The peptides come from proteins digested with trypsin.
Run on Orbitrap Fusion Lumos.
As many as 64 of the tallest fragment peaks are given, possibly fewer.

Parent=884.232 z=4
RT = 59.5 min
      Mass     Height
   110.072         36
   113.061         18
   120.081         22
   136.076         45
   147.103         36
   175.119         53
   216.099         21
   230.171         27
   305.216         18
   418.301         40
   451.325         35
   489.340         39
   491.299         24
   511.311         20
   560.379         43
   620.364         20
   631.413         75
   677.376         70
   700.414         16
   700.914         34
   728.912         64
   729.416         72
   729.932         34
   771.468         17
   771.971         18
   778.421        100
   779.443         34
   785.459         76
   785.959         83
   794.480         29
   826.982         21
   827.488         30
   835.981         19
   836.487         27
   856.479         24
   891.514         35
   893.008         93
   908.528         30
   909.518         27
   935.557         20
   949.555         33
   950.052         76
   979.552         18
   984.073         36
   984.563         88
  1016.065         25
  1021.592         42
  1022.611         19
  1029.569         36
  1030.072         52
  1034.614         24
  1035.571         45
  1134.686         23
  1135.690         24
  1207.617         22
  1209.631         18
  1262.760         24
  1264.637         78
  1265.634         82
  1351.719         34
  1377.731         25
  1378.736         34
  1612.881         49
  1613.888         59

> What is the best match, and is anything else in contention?
(tmtpro)-LAAAYNLLQHGITNLC(cam)VIGGDGSLTGANIFR [99%]

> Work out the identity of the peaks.
m/z 110.072: imm(H)
m/z 120.081: imm(F)
m/z 136.076: imm(Y)
m/z 175.119: y1+
m/z 216.099: internal TN
m/z 305.216: whole tag
m/z 418.301: b1+
m/z 489.340: b2+
m/z 560.379: b3+
m/z 620.364: y5+
m/z 631.413: b4+
m/z 677.376: y6+
m/z 700.414: b10++
m/z 728.912: b11++
m/z 729.416: b11++ isotope
m/z 778.421: y7+
m/z 785.459: b12++
m/z 785.959: b12++ isotope
m/z 794.480: b5+
m/z 826.982: b13-H2O++
m/z 827.488: b13-NH3++
m/z 835.981: b13++
m/z 836.487: b13++ isotope
m/z 891.514: y8+
m/z 893.008: b14++
m/z 908.528: b6+
m/z 949.555: b15++
m/z 1021.592: b7+
m/z 1029.569: b16++
m/z 1030.072: b16++ isotope
m/z 1035.571: y10+
m/z 1134.686: b8+
m/z 1135.690: b8+ isotope
m/z 1207.617: y12+
m/z 1262.760: b9+
m/z 1264.637: y13+
m/z 1265.634: y13+ isotope
m/z 1377.731: y14+
m/z 1378.736: b24++

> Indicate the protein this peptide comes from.
ATP-dependent 6-phosphofructokinase, liver type (Pfkl, P12382), residues 99 to 129.

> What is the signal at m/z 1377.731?
m/z 1377.731 is assigned as y14+, that is, the last 14 residues (IGGDGSLTGANIFR), charge 1+.